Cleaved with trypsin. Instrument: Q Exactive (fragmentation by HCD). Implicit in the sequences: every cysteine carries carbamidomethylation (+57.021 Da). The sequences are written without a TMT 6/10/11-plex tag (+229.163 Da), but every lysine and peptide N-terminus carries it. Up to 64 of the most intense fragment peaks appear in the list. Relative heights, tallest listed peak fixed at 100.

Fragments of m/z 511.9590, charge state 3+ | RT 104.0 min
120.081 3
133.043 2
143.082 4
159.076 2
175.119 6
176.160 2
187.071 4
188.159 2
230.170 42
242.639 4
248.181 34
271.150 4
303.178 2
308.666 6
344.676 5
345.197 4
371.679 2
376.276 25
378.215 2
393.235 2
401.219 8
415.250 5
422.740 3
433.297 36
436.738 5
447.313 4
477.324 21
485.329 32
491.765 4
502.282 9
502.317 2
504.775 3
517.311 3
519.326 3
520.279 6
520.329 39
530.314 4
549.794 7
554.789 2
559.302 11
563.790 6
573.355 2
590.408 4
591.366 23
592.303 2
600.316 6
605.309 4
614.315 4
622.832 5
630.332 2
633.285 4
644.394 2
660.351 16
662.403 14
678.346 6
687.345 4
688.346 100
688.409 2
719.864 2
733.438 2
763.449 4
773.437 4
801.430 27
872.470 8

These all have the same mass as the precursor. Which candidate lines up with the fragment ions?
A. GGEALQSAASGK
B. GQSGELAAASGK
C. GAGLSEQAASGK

B

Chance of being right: 99%
Peak assignments: 376.276 is y1; 433.297 is y2; 520.329 is y3; 591.366 is y4; 662.403 is y5; 733.438 is y6; 415.250 is b2; 502.282 is b3; 559.302 is b4; 688.346 is b5; 801.430 is b6; 872.470 is b7; 502.317 is y3-H2O; 573.355 is y4-H2O; 644.394 is y5-H2O; 660.351 is a5; 773.437 is a6; 143.082 is AA internal; 159.076 is AS internal; 187.071 is GE internal; 230.170 is tag ion